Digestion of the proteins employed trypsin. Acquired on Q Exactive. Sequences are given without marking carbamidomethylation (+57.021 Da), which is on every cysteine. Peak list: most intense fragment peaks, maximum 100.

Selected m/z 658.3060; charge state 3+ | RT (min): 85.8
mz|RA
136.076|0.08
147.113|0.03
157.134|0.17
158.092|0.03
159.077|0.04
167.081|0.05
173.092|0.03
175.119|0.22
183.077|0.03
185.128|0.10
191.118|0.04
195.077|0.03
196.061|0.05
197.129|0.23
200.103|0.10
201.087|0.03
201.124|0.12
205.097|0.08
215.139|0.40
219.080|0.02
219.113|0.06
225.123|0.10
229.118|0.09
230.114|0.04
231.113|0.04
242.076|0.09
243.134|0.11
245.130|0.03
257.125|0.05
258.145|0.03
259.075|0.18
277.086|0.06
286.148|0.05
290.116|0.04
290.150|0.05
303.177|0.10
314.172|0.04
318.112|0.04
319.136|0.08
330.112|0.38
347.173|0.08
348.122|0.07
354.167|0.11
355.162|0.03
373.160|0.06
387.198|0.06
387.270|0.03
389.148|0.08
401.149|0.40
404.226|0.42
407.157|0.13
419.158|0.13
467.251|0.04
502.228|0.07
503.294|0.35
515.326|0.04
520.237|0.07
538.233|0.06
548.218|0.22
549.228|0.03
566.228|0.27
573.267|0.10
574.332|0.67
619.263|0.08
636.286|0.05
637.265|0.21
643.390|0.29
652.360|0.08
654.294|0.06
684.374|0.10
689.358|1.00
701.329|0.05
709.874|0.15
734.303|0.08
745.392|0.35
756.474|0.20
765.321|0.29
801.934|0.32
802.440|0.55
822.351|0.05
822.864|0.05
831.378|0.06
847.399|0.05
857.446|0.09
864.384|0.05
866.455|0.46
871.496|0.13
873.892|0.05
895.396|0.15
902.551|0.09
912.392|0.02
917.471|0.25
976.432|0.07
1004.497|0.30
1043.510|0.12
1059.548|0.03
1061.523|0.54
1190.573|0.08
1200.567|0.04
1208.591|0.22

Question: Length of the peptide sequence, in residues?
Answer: 18 amino acid residues.

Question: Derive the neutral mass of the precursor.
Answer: (m/z − 1.00728) × 3 = 1971.896 Da.

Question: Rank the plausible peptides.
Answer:
1. EM[Oxidation]AAFAQFGSDLDAVTQR	very strong

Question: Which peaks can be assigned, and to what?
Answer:
y1-NH3	158.092
y1	175.119
AF-CO internal	191.118
AQ internal	200.103
VT internal	201.124
FG internal	205.097
M[Oxidation]A internal	219.080
AF internal	219.113
DL internal	229.118
TQ internal	230.114
b2-H2O	259.075
b2	277.086
y2-NH3	286.148
M[Oxidation]AA internal	290.116
AAF internal	290.150
y2	303.177
b3-H2O	330.112
FAQ internal	347.173
b3	348.122
b4-CH4SO	355.162
y3-NH3	387.198
b4-H2O	401.149
y3	404.226
FGSD internal	407.157
b4	419.158
b5-CH4SO	502.228
y4	503.294
a5	538.233
b5-H2O	548.218
b5	566.228
b6-CH4SO	573.267
y5	574.332
b6	637.265
y6	689.358
b7-CH4SO	701.329
b7	765.321
y7	802.440
b8	912.392
y8	917.471
y9	1004.497
y10-H2O	1043.510
y10	1061.523
y11-H2O	1190.573
y11	1208.591

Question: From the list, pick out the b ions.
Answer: b2, b3, b4, b5, b6, b7 and b8.